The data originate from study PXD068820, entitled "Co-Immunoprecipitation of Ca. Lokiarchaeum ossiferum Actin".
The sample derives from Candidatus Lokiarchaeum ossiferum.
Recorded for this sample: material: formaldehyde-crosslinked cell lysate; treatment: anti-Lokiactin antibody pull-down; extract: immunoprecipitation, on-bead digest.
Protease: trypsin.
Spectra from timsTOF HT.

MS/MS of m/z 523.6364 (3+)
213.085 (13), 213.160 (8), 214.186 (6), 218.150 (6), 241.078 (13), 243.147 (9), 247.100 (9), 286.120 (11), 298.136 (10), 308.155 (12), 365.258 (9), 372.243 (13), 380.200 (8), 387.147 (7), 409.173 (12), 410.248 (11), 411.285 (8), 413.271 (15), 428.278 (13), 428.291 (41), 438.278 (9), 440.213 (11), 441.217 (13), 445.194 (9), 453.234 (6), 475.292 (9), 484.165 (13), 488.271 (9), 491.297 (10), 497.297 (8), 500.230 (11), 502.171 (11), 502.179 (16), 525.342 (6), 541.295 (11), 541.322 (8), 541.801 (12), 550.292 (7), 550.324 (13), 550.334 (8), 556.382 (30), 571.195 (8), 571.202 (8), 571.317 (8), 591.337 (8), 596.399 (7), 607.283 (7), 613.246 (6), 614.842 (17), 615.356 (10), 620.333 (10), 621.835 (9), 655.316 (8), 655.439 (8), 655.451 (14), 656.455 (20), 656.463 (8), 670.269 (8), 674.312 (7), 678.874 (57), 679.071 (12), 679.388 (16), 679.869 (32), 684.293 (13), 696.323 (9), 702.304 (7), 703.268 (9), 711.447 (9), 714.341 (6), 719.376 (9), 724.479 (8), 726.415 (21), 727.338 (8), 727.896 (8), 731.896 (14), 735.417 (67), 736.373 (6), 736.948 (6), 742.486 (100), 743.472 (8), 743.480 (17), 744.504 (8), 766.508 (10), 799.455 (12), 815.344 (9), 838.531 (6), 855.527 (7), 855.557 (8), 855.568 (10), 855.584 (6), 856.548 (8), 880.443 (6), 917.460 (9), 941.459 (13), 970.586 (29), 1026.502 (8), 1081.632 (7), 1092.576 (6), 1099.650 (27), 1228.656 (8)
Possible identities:
  VLGAEEDISVKPIAK - 0.99
Modified residues: none
Theoretical neutral mass: 1567.8821 Da
Intensity explained: 40%
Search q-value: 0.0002
Protein's organism: Candidatus Lokiarchaeum
Observed mass: 1567.887 Da
Ions assigned:
218.150: y2
428.291: y4
556.382: y5
655.451: y6
742.486: y7
855.568: y8
970.586: y9
1099.650: y10
550.324: y10++
614.842: y11++
678.874: y13++
735.417: y14++
213.160: b2
714.341: b7
571.317: b11++
724.479: y7-H2O
838.531: y8-NH3
1081.632: y10-H2O
541.322: y10-H2O++
541.801: y10-NH3++
726.415: y14-H2O++
696.323: b7-H2O
445.194: EDIS internal